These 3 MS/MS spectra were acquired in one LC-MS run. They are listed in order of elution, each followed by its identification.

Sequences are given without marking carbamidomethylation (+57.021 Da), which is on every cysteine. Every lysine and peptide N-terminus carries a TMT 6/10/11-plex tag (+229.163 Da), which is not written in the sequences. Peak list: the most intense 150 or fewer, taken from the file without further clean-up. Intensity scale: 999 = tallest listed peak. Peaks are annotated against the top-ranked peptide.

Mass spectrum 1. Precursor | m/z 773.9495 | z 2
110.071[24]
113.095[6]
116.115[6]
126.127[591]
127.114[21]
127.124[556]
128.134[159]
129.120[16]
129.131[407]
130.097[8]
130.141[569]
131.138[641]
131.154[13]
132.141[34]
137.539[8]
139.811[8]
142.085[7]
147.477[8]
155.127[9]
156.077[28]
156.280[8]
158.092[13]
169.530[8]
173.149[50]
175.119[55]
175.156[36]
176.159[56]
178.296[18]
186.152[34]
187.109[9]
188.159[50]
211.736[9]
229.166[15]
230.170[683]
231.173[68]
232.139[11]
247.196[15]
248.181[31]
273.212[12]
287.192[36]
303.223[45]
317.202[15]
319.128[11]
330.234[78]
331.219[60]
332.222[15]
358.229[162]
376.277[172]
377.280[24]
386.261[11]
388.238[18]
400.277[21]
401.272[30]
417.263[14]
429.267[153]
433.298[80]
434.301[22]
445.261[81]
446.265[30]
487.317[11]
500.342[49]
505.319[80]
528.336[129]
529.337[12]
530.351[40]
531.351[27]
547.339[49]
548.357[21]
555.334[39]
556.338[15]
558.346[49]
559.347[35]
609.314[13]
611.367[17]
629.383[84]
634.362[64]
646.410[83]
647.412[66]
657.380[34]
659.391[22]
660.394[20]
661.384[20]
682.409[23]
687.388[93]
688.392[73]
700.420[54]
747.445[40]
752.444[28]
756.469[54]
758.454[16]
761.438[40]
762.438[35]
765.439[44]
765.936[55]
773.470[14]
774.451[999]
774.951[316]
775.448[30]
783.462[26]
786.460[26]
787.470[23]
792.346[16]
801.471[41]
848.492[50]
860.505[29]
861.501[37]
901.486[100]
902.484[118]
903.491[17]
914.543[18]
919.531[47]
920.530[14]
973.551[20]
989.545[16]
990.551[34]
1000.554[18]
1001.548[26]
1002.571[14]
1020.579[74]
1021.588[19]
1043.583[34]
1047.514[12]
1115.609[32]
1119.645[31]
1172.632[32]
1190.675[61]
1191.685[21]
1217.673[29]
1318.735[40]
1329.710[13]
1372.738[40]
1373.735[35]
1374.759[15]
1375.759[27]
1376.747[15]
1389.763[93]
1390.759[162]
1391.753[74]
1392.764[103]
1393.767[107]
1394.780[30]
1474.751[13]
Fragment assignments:
376.28 → y1 +K
433.30 → y2 +G
547.34 → y3 +N
646.41 → y4 +V
761.44 → y5 +D
860.51 → y6 +V
989.55 → y7 +E
331.22 → b1 +T
388.24 → b2 +G
445.26 → b3 +G
558.35 → b4 +I
687.39 → b5 +E
786.46 → b6 +V
901.49 → b7 +D
1000.55 → b8 +V
629.38 → y4-NH3
303.22 → a1
417.26 → a3
530.35 → a4
659.39 → a5
765.44 → precursor-NH3++
230.17 → intact tag
126.13 → reporter ion
127.12 → reporter ion
128.13 → reporter ion
129.13 → reporter ion
130.14 → reporter ion
131.14 → reporter ion
132.14 → reporter ion iso1
231.17 → intact tag iso1
332.22 → b1 iso1
377.28 → y1 iso1
434.30 → y2 iso1
446.27 → b3 iso1
531.35 → a4 iso1
559.35 → b4 iso1
647.41 → y4 iso1
688.39 → b5 iso1
762.44 → y5 iso1
765.94 → precursor-NH3++ iso1
787.47 → b6 iso1
Call: TGGIEVDVNGK
Chance of being right: 90%
Chemical formula: C61[13C]8H117N15[15N]2O22; Calculated monoisotopic mass: 1545.8768 Da; Cleavages seen: 10 of 10; Taxon: Mus musculus; Order not shown by the fragments: none

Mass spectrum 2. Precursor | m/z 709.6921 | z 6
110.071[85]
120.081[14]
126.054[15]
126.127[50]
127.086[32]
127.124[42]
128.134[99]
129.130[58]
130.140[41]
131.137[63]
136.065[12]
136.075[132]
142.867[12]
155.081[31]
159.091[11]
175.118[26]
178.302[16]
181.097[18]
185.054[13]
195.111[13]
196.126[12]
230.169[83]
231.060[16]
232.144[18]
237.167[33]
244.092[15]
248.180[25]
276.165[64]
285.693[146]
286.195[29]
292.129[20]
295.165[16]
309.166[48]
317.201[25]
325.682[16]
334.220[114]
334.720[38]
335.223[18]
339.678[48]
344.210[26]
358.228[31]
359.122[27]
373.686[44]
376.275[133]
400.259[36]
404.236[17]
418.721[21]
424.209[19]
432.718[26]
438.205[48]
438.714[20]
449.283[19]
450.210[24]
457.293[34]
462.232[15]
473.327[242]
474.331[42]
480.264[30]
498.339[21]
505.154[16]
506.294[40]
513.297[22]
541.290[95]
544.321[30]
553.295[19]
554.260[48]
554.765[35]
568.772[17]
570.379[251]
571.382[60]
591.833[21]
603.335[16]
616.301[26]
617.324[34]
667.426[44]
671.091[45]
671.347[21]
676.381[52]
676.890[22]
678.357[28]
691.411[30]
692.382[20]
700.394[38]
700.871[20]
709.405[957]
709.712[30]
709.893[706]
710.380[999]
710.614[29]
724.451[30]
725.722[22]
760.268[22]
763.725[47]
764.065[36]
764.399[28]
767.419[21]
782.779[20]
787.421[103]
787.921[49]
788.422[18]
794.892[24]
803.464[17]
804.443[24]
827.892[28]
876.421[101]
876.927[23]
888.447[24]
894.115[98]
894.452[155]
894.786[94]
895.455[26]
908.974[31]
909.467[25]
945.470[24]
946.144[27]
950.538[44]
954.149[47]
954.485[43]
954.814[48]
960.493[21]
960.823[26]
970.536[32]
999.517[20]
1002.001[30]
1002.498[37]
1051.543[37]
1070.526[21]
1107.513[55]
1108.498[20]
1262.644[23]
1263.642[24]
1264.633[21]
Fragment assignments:
376.28 → y1 +K
473.33 → y2 +P
237.17 → y2++
570.38 → y3 +P
285.69 → y3++
667.43 → y4 +P
334.22 → y4++
724.45 → y5 +G
317.20 → b1 +S
404.24 → b2 +S
541.29 → b3 +H
339.68 → b4++ +H
432.72 → b5++ +W
1107.51 → b8 +GAD
554.26 → b8++
794.89 → b12++
763.73 → b16+++
894.12 → b19+++ +LYD
513.30 → a3
127.09 → internal-GP-CO
155.08 → internal-GP
195.11 → internal-PP
231.06 → internal-DD
244.09 → internal-QD
292.13 → internal-YQ
110.07 → immonium H
136.08 → immonium Y
159.09 → immonium W
230.17 → intact tag
126.13 → reporter ion
127.12 → reporter ion
128.13 → reporter ion
129.13 → reporter ion
130.14 → reporter ion
131.14 → reporter ion
286.20 → y3++ iso1
334.72 → y4++ iso1
335.22 → y4++ iso2
474.33 → y2 iso1
554.77 → b8++ iso1
571.38 → y3 iso1
764.07 → b16+++ iso1
764.40 → b16+++ iso2
894.45 → b19+++ iso1
894.79 → b19+++ iso2
Call: SSHHWGADVRPELKDDLYDPTYQDDEGPPPK at M+1
Chance of being right: 90%
Chemical formula: C181[13C]12H286N45[15N]3O60; Calculated monoisotopic mass: 4251.1118 Da; Cleavages seen: 14 of 30; Taxon: Mus musculus; Order not shown by the fragments: G6-D8, V9-E12, L13-D16, L17-D19, P20-E26

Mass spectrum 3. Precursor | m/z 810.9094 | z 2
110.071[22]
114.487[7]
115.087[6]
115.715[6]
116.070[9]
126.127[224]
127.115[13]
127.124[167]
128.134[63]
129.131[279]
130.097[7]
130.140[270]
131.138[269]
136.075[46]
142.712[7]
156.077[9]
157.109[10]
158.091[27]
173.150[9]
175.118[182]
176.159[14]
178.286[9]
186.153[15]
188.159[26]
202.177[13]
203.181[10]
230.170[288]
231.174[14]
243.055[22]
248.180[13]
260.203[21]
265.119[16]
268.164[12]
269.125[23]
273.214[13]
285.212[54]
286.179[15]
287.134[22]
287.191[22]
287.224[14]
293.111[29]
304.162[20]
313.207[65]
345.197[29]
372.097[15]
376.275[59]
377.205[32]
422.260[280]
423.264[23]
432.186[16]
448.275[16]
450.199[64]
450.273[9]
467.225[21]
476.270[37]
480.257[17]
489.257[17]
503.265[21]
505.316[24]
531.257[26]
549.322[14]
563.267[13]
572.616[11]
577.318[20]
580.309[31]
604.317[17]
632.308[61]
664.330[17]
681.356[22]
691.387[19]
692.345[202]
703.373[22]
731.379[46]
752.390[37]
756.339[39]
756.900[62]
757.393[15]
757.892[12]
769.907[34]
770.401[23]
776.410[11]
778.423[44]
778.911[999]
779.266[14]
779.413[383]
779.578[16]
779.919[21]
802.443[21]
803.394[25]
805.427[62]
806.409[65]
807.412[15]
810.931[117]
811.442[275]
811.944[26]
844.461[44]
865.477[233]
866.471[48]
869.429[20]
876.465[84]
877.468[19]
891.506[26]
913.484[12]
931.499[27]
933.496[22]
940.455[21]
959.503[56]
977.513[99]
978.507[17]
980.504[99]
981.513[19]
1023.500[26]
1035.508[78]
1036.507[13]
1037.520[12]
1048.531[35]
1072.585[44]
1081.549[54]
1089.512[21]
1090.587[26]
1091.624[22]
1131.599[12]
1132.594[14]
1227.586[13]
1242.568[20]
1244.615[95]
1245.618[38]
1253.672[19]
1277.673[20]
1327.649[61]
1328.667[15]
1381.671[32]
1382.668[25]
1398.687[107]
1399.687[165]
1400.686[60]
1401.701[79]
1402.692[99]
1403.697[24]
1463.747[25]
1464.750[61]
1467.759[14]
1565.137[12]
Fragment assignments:
175.12 → y1 +R
304.16 → y2 +E
467.23 → y3 +Y
580.31 → y4 +I
681.36 → y5 +T
752.39 → y6 +A
865.48 → y7 +L
980.50 → y8 +D
1081.55 → y9 +T
1244.62 → y10 +Y
377.21 → b1 +M[+15.9949]
756.34 → b4 +YTD
869.43 → b5 +L
940.46 → b6 +A
157.11 → y1-H2O
158.09 → y1-NH3
287.13 → y2-NH3
450.20 → y3-NH3
664.33 → y5-NH3
1227.59 → y10-NH3
476.27 → b2-CH4SO
577.32 → b3-CH4SO
692.35 → b4-CH4SO
805.43 → b5-CH4SO
876.47 → b6-CH4SO
977.51 → b7-CH4SO
1023.50 → b7-H2O
778.91 → precursor-CH4SO++
136.08 → immonium Y
230.17 → intact tag
126.13 → reporter ion
127.12 → reporter ion
128.13 → reporter ion
129.13 → reporter ion
130.14 → reporter ion
131.14 → reporter ion
231.17 → intact tag iso1
779.41 → precursor-CH4SO++ iso1
779.92 → precursor-CH4SO++ iso2
877.47 → b6-CH4SO iso1
981.51 → y8 iso1
1245.62 → y10 iso1
Call: M[+15.9949]YTDLATIYER
Chance of being right: 99%
Chemical formula: C69[13C]4H114N15[15N]O23S; Calculated monoisotopic mass: 1619.8068 Da; Cleavages seen: 10 of 10; Order not shown by the fragments: none

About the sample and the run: The study covers Homo sapiens and Mus musculus. Recorded for this sample: method: TMT isobaric labelling, high pH reversed-phase fractionation, nanoLC-MS/MS DDA; fraction: fraction 10. Digest: trypsin. The spectra were recorded with HCD fragmentation.